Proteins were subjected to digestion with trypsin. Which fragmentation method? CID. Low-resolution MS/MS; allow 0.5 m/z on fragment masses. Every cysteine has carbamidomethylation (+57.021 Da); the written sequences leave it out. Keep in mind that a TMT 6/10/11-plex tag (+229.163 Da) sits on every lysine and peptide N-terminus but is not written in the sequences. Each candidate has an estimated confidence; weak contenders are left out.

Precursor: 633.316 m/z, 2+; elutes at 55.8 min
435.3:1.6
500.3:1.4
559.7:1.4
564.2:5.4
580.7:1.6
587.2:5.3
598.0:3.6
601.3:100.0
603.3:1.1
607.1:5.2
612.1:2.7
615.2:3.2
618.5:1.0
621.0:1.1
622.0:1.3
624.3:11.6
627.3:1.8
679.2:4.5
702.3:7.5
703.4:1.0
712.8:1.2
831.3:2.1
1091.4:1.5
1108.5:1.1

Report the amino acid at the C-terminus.
R, that is, arginine.

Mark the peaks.
564.2 y4 | 679.2 y5 | 587.2 b3 | 702.3 b4 | 831.3 b5 | 1091.4 b7 | 624.3 precursor-H2O++ | 703.4 b4 iso1

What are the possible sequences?
ELDDELM[Oxidation]R
Reliability: high, 98%

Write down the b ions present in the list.
b3, b4, b5 and b7.

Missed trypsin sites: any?
No missed cleavages.